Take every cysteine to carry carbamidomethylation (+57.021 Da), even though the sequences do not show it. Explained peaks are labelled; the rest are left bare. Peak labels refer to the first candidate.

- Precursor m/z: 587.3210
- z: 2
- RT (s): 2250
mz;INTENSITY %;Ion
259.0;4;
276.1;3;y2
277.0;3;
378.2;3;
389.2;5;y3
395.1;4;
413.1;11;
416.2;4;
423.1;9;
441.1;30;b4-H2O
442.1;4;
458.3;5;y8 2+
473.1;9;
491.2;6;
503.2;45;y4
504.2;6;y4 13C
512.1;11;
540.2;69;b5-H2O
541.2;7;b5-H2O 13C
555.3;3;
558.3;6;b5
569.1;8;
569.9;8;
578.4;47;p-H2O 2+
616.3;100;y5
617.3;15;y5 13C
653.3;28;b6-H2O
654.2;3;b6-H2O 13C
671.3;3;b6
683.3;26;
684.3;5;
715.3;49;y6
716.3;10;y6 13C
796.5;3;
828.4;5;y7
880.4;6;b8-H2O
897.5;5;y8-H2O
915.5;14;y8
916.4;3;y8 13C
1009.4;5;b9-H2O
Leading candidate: EESLVINLEK (99%)
Modified residues: none
Molecular formula: C51H88N12O19
Calculated monoisotopic mass: 1172.6289 Da
Mass error: -1.2 ppm
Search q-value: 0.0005
Neutral mass: 1172.627 Da

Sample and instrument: Sample details: run type: standard; material: synthetic tryptic peptide pool. MS instrument: Orbitrap Fusion ETD | fragmentation: CID. Expect fragment mass errors of up to 0.5 m/z. The sample consists of synthetic peptides.